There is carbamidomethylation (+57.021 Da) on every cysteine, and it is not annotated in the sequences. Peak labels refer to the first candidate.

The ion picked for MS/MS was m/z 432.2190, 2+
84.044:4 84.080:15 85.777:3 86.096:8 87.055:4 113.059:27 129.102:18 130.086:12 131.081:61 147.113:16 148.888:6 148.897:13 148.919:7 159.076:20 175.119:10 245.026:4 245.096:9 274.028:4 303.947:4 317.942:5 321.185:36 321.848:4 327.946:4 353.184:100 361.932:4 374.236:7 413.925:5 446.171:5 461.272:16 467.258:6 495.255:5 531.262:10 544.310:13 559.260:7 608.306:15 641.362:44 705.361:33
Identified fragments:
- 147.113: y(1)
- 374.236: y(4)
- 461.272: y(5)
- 608.306: y(6)
- 705.361: y(7)
- 353.184: y(7)++
- 159.076: b(2)
- 129.102: y(1)-H2O
- 130.086: y(1)-NH3
- 544.310: y(6)-CH4SO
- 641.362: y(7)-CH4SO
- 321.185: y(7)-CH4SO++
- 131.081: a(2)
- 245.096: internal-PM(ox)
- 446.171: internal-PM(ox)SGG
- 84.080: imm(K-NH3)
- 86.096: imm(L/I)
Sequence: SAPM(ox)SGGIK (prob. 99%)
Modifications: oxidation on M4; Formula: C35H62N10O13S; Cleavages seen: 5 of 8; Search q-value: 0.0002; Residues the ladder does not order: S1-A2, G6-I8

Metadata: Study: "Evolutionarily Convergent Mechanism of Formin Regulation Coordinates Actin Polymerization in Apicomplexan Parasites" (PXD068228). The sample derives from Toxoplasma gondii ME49. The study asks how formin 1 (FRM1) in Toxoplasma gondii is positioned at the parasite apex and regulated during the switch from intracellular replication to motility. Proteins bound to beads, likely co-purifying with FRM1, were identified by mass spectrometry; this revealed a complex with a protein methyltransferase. Recorded for this sample: strain: ME49; extract: in-gel tryptic digest. Digestion protease: trypsin. Measured on Orbitrap Eclipse.